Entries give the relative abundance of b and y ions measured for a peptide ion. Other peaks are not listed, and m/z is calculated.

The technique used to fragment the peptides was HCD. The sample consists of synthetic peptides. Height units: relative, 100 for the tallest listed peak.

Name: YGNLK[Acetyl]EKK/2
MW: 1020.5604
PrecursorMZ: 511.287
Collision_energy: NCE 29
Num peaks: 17
147.113 36 y(1)
221.092 40 b(2)
275.208 41 y(2)
335.135 47 b(3)
344.224 1 y(5) 2+
401.245 50 y(6) 2+
404.250 17 y(3)
429.756 92 y(7) 2+
438.235 2 b(7) 2+
448.219 9 b(4)
574.356 62 y(4)
618.325 13 b(5)
687.440 39 y(5)
747.367 17 b(6)
801.483 49 y(6)
858.504 100 y(7)
875.462 6 b(7)

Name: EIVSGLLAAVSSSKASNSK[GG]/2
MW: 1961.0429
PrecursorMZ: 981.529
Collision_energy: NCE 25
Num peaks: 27
243.134 14 b(2)
261.156 24 y(1)
342.202 9 b(3)
348.188 21 y(2)
462.231 10 y(3)
486.256 13 b(5)
549.263 10 y(4)
599.340 41 b(6)
620.300 11 y(5)
712.424 30 b(7)
748.395 12 y(6)
783.461 33 b(8)
810.931 15 y(16) 2+
835.427 21 y(7)
854.498 41 b(9)
860.465 23 y(17) 2+
922.459 43 y(8)
953.567 26 b(10)
1009.491 100 y(9)
1040.599 8 b(11)
1108.559 63 y(10)
1179.596 84 y(11)
1250.634 83 y(12)
1363.718 48 y(13)
1533.823 10 y(15)
1614.870 9 b(17)
1620.855 10 y(16)

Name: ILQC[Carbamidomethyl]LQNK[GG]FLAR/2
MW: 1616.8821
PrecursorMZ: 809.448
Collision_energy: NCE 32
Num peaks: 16
175.119 26 y(1)
227.175 22 b(2)
246.156 33 y(2)
355.234 18 b(3)
359.240 20 y(3)
506.309 37 y(4)
515.265 17 b(4)
632.335 9 y(9) 2+
696.364 12 y(10) 2+
748.446 21 y(5)
752.906 15 y(11) 2+
862.489 60 y(6)
990.548 76 y(7)
1103.632 64 y(8)
1263.663 100 y(9)
1391.721 49 y(10)

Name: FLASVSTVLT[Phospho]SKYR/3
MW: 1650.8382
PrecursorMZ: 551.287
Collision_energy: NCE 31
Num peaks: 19
175.119 41 y(1)
261.160 100 b(2)
332.197 18 b(3)
338.182 22 y(2)
466.277 18 y(3)
518.297 7 b(5)
524.265 14 y(8) 2+
553.309 37 y(4)
567.781 51 y(9) 2+
617.316 15 y(10) 2+
660.832 28 y(11) 2+
696.350 63 y(12) 2+
734.323 15 y(5)
752.892 7 y(13) 2+
847.407 15 y(6)
946.476 21 y(7)
1047.523 17 y(8)
1099.543 7 b(10)
1134.555 30 y(9)

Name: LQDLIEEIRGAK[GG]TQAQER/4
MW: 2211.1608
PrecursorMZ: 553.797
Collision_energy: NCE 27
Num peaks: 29
175.119 3 y(1)
242.150 33 b(2)
304.162 2 y(2)
357.177 15 b(3)
366.685 2 y(6) 2+
432.220 8 y(3)
457.920 2 y(11) 3+
470.261 5 b(4)
487.754 3 y(7) 2+
500.934 1 y(12) 3+
503.257 23 y(4)
527.958 1 b(13) 3+
543.948 8 y(13) 3+
551.784 1 y(9) 2+
570.644 1 b(14) 3+
581.643 27 y(14) 3+
619.338 6 y(15) 3+
619.841 1 b(11) 2+
629.834 7 y(10) 2+
631.316 11 y(5)
657.680 39 y(16) 3+
686.376 17 y(11) 2+
700.366 17 y(17) 3+
732.363 11 y(6)
750.898 30 y(12) 2+
815.419 100 y(13) 2+
841.430 1 b(7)
871.961 47 y(14) 2+
928.503 3 y(15) 2+

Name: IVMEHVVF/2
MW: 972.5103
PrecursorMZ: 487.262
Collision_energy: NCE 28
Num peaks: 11
166.086 65 y(1)
213.160 89 b(2)
265.155 14 y(2)
305.655 10 b(5) 2+
355.189 12 b(6) 2+
501.282 20 y(4)
610.302 48 b(5)
709.370 66 b(6)
761.365 100 y(6)
808.439 32 b(7)
860.433 44 y(7)

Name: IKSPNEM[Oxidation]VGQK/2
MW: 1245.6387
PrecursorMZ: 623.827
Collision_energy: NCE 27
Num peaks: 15
147.113 4 y(1)
242.186 43 b(2)
329.218 22 b(3)
332.193 3 y(3)
431.261 2 y(4)
459.721 7 y(8) 2+
503.237 19 y(9) 2+
567.285 27 y(10) 2+
578.297 3 y(5)
707.339 2 y(6)
821.382 3 y(7)
915.460 2 b(8)
918.435 53 y(8)
1005.467 100 y(9)
1100.541 4 b(10)

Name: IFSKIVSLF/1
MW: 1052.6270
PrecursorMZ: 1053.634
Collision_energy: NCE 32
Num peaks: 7
261.160 37 b(2)
348.192 30 b(3)
476.287 60 b(4)
589.371 100 b(5)
688.439 95 b(6)
775.471 48 b(7)
888.555 38 b(8)

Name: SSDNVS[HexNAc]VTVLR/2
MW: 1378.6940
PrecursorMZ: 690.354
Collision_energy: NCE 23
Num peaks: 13
175.071 18 b(2)
175.119 14 y(1)
288.203 24 y(2)
290.098 11 b(3)
387.271 16 y(3)
404.141 28 b(4)
488.319 63 y(4)
503.210 100 b(5)
587.388 33 y(5)
877.499 65 y(6)
976.567 9 y(7)
1090.610 5 y(8)
1205.637 5 y(9)

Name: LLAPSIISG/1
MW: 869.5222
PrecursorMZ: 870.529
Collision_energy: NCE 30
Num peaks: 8
227.175 40 b(2)
276.155 10 y(3)
298.213 25 b(3)
482.297 62 b(5)
573.324 100 y(6)
595.381 66 b(6)
644.361 32 y(7)
708.465 19 b(7)

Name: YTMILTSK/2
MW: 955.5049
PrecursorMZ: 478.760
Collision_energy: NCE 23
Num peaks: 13
147.113 1 y(1)
234.145 2 y(2)
265.118 44 b(2)
335.193 7 y(3)
346.704 5 y(6) 2+
396.159 4 b(3)
397.228 2 y(7) 2+
448.277 12 y(4)
509.243 3 b(4)
561.361 20 y(5)
622.327 1 b(5)
692.401 100 y(6)
793.449 34 y(7)

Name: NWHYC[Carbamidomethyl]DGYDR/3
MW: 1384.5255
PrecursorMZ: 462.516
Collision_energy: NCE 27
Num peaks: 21
175.119 34 y(1)
227.108 8 y(3) 2+
255.619 4 y(4) 2+
290.146 75 y(2)
301.130 11 b(2)
313.132 2 y(5) 2+
393.148 10 y(6) 2+
438.188 9 b(3)
438.658 1 b(6) 2+
453.209 51 y(3)
474.679 6 y(7) 2+
510.231 100 y(4)
543.209 58 y(8) 2+
601.252 5 b(4)
625.258 69 y(5)
636.249 36 y(9) 2+
761.282 1 b(5)
785.288 22 y(6)
933.331 4 b(7)
948.352 35 y(7)
1085.411 4 y(8)